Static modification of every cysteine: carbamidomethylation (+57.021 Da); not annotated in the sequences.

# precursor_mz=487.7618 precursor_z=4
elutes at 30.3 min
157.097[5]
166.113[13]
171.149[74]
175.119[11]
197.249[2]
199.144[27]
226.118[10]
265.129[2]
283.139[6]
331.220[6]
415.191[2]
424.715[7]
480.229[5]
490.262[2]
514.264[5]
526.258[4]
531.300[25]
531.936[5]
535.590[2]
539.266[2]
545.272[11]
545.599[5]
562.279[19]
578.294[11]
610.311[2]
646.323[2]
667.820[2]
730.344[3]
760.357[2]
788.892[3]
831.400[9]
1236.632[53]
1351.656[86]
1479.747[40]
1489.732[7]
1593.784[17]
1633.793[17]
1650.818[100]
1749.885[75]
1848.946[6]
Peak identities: 1650.818 y14, 1351.656 y11, 1749.885 y15, 171.149 a2, 1236.632 y10, 1479.747 y12, 199.144 b2, 531.300 y4, 562.279 y9 2+, 1633.793 y14-NH3, 1593.784 y13, 166.113 y2 2+, 175.119 y1, 831.400 y7-NH3, 424.715 y7 2+, 1848.946 y16, 331.220 y2, 531.936 y13 3+, 157.097 internal VG, 480.229 y8-NH3 2+, 788.892 y13-NH3 2+, 730.344 y6-NH3, 610.311 y10-NH3 2+, 415.191 internal GNKD, 667.820 y11-NH3 2+, 646.323 y5, 490.262 internal LFQT
Peptide candidates:
* VVVGNKDLFQTTDAERR (prob. 99%)
Chemical formula: C83H138N26O28 | Calculated mass: 1947.0174 Da | Intensity explained: 90% | From protein: Phosphoacetylglucosamine mutase (SMACR_05188, A0A8S8ZSI7) | Protein positions: 466-482 | Protein's organism: Sordaria macrospora | Order not fixed by the main ion series: F9-Q10, A14-E15

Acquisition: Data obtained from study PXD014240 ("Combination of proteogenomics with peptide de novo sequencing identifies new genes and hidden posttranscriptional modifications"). Sample species: Sordaria macrospora. Sample conditions: strain: R19027 (wild type); genotype: wild type; genome: PRJNA391581; material: mycelium; time: 7 days; medium: BMM liquid medium; method: trypsin digestion, pH 8. The peptides result from digestion with trypsin.